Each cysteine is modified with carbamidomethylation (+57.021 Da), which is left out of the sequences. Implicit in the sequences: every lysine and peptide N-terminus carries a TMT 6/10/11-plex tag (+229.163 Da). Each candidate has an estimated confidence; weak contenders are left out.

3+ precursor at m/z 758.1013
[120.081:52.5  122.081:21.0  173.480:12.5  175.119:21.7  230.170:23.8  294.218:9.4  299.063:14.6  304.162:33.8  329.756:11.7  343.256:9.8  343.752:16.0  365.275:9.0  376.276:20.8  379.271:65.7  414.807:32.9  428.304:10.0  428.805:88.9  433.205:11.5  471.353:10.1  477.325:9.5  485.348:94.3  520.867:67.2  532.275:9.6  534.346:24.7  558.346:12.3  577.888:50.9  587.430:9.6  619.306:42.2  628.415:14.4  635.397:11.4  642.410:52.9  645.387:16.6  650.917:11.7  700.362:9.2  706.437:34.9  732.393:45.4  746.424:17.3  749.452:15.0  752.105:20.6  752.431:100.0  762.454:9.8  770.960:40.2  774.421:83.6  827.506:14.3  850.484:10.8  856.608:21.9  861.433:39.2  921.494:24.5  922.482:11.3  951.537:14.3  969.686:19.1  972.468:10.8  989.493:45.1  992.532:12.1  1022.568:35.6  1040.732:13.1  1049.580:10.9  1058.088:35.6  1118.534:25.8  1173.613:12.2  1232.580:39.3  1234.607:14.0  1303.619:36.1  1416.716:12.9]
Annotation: y1 = 175.119; tag ion = 230.170; b1^2+ = 294.218; y2 = 304.162; b2^2+ = 343.752; b3^2+ = 379.271; b4^2+ = 428.805; y3 = 433.205; b5^2+ = 485.348; b6^2+ = 520.867; y4 = 532.275; b7^2+ = 577.888; b1 = 587.430; y5 = 619.306; b8^2+ = 642.410; b9^2+ = 706.437; y6 = 732.393; parent-18^3+ = 752.105; parent-17^3+ = 752.431; b10-17^2+ = 762.454; b10^2+ = 770.960; b11^2+ = 827.506; b4 = 856.608; y7 = 861.433; b5 = 969.686; y8-17 = 972.468; y8 = 989.493; b6 = 1040.732; y9 = 1118.534; y10 = 1232.580; y11 = 1303.619
Plausible peptides:
1) KVAVLANEQELSVEER (secure)
Modified residues: only the fixed ones
Molecular formula: C93[13C]8H172N24[15N]2O32
Intensity explained: 64%
Protein match: 14-3-3-like protein (erb14, Q7X7A7)
Location: 32-47
Taxon: Chlamydomonas reinhardtii
Observed mass: 2271.282 Da
Order not shown by the fragments: none

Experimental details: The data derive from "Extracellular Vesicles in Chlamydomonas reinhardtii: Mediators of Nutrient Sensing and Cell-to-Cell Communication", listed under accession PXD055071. The biological material was derived from Chlamydomonas reinhardtii. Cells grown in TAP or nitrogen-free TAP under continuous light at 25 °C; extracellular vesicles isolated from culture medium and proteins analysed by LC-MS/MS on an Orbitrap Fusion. The sample: material: extracellular vesicles from culture medium. Protein digestion was performed with trypsin. Data were collected with HCD fragmentation on Orbitrap Fusion.